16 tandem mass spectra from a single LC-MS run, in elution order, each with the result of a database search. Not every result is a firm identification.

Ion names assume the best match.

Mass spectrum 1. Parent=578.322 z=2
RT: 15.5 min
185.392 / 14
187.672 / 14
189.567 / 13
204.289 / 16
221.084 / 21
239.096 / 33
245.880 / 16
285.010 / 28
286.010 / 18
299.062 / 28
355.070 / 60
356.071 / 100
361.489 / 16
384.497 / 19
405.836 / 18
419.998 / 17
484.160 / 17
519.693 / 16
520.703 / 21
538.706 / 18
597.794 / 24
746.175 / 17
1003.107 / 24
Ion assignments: nothing assigned
Possible sequences: no confident match

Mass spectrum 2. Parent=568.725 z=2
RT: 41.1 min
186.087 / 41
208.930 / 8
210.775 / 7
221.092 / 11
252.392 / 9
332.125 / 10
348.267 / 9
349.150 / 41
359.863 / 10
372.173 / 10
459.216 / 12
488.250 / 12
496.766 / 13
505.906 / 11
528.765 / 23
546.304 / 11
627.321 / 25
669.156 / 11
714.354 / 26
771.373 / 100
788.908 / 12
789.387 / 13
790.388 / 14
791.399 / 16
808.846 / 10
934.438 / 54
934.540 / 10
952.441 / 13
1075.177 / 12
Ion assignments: nothing assigned
Possible sequences: no reliable match

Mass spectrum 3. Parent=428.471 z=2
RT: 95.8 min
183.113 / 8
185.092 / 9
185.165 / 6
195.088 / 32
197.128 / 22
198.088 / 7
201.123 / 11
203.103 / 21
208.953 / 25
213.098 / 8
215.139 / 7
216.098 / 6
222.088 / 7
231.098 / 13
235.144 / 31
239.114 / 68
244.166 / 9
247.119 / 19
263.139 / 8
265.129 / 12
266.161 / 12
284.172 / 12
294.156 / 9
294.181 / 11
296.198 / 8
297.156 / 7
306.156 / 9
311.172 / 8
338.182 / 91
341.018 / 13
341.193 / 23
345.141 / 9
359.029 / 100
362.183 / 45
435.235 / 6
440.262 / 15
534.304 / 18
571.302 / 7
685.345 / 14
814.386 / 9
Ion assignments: nothing assigned
Possible sequences: not identified

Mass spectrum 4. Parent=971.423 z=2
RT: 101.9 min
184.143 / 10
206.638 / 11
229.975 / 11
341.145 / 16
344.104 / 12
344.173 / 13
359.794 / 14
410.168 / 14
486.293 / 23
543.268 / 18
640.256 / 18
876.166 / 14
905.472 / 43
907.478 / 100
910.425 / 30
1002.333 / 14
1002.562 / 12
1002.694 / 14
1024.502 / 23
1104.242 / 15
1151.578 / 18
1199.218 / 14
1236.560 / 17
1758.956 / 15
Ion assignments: nothing assigned
Possible sequences: unidentified

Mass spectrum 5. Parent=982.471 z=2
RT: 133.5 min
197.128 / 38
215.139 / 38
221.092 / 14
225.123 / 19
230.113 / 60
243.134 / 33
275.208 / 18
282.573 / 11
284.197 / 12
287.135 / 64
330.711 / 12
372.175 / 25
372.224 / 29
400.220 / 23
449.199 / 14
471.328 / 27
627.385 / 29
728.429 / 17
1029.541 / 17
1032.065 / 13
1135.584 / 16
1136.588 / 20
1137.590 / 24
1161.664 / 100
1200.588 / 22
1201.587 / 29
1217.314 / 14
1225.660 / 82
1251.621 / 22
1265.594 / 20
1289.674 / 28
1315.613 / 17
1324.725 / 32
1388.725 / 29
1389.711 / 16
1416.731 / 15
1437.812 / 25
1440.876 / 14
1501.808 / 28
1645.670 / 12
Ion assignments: nothing assigned
Possible sequences: unidentified

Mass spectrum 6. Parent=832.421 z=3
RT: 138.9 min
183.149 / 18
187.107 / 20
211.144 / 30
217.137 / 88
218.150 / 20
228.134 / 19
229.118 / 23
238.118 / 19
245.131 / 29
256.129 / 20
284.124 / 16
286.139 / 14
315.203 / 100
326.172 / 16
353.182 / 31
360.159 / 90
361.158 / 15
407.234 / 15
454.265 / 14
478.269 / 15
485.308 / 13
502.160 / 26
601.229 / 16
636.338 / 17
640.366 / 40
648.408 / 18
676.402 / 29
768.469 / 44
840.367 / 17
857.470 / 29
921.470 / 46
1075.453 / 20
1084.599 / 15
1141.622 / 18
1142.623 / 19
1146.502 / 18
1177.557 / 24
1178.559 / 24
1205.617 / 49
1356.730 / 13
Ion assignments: nothing assigned
Possible sequences: no confident match
Several fragments fit a peptide of similar m/z: MIDVGGGIGDISAAM[Oxidation]LK (2+), giving b2 245.131, b3 360.159, y3 407.234, y4 478.269, y6 636.338, y9 921.470, y13 1205.617

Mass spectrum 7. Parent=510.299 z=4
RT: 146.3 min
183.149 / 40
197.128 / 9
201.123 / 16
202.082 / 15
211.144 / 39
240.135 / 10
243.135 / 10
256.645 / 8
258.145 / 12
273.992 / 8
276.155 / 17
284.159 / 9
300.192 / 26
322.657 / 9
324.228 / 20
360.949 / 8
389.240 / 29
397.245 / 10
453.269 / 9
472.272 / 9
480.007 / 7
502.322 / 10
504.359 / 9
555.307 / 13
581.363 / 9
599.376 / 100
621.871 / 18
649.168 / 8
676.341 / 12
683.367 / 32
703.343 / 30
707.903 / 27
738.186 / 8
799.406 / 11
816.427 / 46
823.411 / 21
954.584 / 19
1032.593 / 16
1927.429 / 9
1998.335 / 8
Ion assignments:
276.155,y2 +EK
1032.593,y9
621.871,y11^2 +PL
555.307,b5
683.367,b6 +Q
258.145,y2-H2O
Possible sequences:
#1 LRPGMQIPLSELVTVKEK, 90%
Apparently also in the isolation window: ISNMKELLPILEK (3+), giving b2 201.123, y3 389.240, y4 502.322, y5 599.376, b6 703.343, b7 816.427, y8 954.584

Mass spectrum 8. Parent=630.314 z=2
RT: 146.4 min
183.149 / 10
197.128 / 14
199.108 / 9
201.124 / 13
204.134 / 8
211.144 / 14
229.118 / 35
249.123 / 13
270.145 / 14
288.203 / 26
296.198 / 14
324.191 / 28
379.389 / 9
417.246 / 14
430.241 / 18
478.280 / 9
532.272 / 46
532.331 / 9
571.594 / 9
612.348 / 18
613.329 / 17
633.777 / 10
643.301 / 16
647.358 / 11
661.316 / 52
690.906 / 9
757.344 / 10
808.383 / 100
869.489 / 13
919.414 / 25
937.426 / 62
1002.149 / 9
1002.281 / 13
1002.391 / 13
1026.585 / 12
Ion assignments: nothing assigned
Possible sequences: no peptide assigned

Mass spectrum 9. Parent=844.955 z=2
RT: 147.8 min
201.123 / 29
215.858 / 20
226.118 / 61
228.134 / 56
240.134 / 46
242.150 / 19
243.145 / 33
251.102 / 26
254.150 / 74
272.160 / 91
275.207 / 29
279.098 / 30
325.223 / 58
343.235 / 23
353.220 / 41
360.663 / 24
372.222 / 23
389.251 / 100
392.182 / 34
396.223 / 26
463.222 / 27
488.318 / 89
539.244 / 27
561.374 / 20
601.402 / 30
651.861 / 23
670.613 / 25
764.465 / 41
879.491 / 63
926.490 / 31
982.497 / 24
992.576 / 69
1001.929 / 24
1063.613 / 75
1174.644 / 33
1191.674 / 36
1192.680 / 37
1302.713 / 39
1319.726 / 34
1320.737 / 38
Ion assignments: nothing assigned
Possible sequences: no reliable match

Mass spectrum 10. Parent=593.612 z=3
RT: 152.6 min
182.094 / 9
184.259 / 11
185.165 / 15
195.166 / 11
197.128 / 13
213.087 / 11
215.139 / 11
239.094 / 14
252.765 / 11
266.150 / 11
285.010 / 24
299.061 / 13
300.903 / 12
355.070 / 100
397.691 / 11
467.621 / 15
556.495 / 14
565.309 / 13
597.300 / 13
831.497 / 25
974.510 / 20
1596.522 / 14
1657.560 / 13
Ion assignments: nothing assigned
Possible sequences: no reliable match

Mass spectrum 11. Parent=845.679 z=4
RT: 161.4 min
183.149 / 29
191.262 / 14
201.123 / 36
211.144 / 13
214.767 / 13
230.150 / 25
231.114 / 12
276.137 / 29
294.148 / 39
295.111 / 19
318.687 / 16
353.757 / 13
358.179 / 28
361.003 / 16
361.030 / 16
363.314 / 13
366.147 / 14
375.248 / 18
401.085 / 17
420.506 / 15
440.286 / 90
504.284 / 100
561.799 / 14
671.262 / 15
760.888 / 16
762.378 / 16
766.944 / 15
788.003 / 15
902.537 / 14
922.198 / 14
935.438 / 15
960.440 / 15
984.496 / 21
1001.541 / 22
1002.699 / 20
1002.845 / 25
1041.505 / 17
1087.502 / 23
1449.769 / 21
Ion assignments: nothing assigned
Possible sequences: unassigned

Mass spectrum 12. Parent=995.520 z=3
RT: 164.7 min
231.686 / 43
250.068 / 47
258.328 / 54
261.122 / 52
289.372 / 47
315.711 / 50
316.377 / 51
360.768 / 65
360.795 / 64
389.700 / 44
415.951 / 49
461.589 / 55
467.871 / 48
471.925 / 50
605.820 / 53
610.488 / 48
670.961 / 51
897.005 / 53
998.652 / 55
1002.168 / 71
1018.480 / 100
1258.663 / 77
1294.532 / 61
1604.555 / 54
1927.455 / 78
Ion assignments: nothing assigned
Possible sequences: not identified

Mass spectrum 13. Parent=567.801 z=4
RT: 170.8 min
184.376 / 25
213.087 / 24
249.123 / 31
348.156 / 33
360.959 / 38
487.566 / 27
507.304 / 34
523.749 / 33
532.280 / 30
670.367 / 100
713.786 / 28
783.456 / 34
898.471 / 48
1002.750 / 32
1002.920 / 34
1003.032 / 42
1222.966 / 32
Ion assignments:
507.304,y4
670.367,y5 +Y
783.456,y6 +I
898.471,y7 +D
348.156,int. EFA
Possible sequences:
#1 AGEFAEALKAPVWDIYFGRK, 60%

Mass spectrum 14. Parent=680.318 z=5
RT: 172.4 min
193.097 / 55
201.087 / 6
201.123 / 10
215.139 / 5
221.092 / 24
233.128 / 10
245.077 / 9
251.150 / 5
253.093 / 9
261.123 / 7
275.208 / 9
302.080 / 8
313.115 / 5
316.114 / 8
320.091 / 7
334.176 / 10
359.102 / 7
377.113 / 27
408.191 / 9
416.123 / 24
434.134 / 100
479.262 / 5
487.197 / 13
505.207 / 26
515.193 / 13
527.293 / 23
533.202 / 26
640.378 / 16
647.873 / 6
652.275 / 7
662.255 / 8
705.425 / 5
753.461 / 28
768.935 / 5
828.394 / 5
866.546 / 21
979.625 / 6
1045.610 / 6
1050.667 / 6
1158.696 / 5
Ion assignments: nothing assigned
Possible sequences: no reliable match

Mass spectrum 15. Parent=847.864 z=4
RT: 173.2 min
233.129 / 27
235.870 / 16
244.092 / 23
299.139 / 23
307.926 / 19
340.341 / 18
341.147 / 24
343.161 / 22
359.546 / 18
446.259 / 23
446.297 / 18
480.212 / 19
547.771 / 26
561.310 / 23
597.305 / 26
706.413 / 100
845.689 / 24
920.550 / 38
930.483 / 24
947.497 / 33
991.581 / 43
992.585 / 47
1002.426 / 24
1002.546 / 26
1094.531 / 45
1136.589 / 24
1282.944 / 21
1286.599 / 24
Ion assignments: nothing assigned
Possible sequences: no reliable match
Several fragments fit a peptide of similar m/z: NPLHVVESAM[Oxidation]VGADIATIPYSVIK (3+), giving y4 446.297, b5 561.310, y6 706.413, y8 920.550, b9 947.497, y9 991.581, b10 1094.531

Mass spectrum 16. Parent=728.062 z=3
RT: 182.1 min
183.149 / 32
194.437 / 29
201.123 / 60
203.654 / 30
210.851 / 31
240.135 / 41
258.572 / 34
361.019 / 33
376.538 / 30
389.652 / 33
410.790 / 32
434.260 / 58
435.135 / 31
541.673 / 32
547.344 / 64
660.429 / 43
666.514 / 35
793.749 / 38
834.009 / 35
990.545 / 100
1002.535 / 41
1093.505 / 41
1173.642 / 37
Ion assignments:
434.260,y4
547.344,y5 +L
660.429,y6 +I
990.545,y9 +DNT
201.123,b2 +VT
240.135,b3-H2O
Possible sequences:
#1 VTGIFFTGINAADNTILSSLK, 90%

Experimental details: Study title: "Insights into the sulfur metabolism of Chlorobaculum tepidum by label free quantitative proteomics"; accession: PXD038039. The sample originates from Chlorobaculum tepidum TLS. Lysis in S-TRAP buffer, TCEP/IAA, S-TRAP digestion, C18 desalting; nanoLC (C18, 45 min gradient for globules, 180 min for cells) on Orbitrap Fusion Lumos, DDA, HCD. The sample: material: whole cell lysate; time: 40 hours post incubation. Protein cleavage by trypsin. Dissociation method: HCD.